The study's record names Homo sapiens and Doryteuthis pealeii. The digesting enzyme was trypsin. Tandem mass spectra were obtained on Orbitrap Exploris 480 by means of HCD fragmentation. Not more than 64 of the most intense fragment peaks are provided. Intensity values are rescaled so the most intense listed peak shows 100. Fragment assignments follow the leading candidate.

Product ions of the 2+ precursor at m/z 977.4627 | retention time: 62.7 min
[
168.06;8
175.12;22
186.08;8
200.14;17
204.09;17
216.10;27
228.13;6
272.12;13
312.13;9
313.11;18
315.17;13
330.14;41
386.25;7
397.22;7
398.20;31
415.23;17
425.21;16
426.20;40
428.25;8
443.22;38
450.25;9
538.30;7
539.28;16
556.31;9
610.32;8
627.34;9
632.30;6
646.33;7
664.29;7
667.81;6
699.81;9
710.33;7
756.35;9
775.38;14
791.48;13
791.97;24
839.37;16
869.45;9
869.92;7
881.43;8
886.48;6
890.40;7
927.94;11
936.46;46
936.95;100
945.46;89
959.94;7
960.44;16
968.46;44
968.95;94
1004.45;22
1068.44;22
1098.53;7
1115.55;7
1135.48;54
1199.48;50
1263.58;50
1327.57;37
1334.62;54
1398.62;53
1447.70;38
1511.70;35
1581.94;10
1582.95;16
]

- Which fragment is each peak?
  175.12	y1+ +R
450.25	y3+ +KM[Oxidation]
710.33	y5+ +ME
839.37	y6+ +E
1068.44	y8+ +ND
1199.48	y9+ +M
1327.57	y10+ +K
664.29	y10++
1398.62	y11+ +A
699.81	y11++
1511.70	y12+ +L
756.35	y12++
869.92	y14++ +NI
216.10	b2+ +QS
330.14	b3+ +N
443.22	b4+ +I
556.31	b5+ +L
627.34	b6+ +A
886.48	b8+ +KM
1115.55	b10+ +ND
386.25	y3-CH4SO+
646.33	y5-CH4SO+
775.38	y6-CH4SO+
1004.45	y8-CH4SO+
1135.48	y9-CH4SO+
1263.58	y10-CH4SO+
632.30	y10-CH4SO++
1334.62	y11-CH4SO+
667.81	y11-CH4SO++
1447.70	y12-CH4SO+
312.13	b3-H2O+
313.11	b3-NH3+
425.21	b4-H2O+
426.20	b4-NH3+
538.30	b5-H2O+
539.28	b5-NH3+
610.32	b6-NH3+
869.45	b8-NH3+
1098.53	b10-NH3+
415.23	a4+
945.46	precursor-CH4SO++
968.46	precursor-H2O++
968.95	precursor-NH3++
200.14	int(AK)
228.13	int(NI)
315.17	int(SNI)
428.25	int(SNIL)

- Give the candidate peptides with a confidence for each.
  - QSNILAKMNDEMEKM[Oxidation]R - fairly confident, 90%
- QSNILAKMNDEM[Oxidation]EKMR - doubtful, 10%
The fragments leave the site open.

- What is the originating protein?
  60 kDa neurofilament protein (Q01240, Doryteuthis pealeii), residues 230 to 245; the same sequence is also encoded elsewhere (other genes: 2).

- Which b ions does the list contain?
  b2, b3, b4, b5, b6, b8 and b10.

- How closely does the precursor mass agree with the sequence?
  The computed m/z is 977.4632; the error is therefore -0.5 ppm.

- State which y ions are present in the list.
  y1, y3, y5, y6, y8, y9, y10, y11, y12 and y14.